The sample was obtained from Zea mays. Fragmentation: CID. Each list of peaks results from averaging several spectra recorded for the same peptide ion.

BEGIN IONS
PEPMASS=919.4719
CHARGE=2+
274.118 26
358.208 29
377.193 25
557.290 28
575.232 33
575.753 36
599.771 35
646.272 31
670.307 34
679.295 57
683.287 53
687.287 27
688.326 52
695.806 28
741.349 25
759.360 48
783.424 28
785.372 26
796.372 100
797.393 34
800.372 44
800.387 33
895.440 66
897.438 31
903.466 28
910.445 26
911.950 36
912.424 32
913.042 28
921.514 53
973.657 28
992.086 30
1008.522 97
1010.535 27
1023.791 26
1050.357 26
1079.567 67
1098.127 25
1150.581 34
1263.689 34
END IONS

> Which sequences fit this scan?
C(cam)LATELAALVLESYER [99%]

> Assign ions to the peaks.
274.118: b2; 575.232: b5; 670.307: b6-H2O; 683.287: y5; 688.326: b6; 741.349: b7-H2O; 759.360: b7; 796.372: y6; 895.440: y7; 910.445: precursor-H2O^2+; 1008.522: y8; 1079.567: y9; 1150.581: y10; 1263.689: y11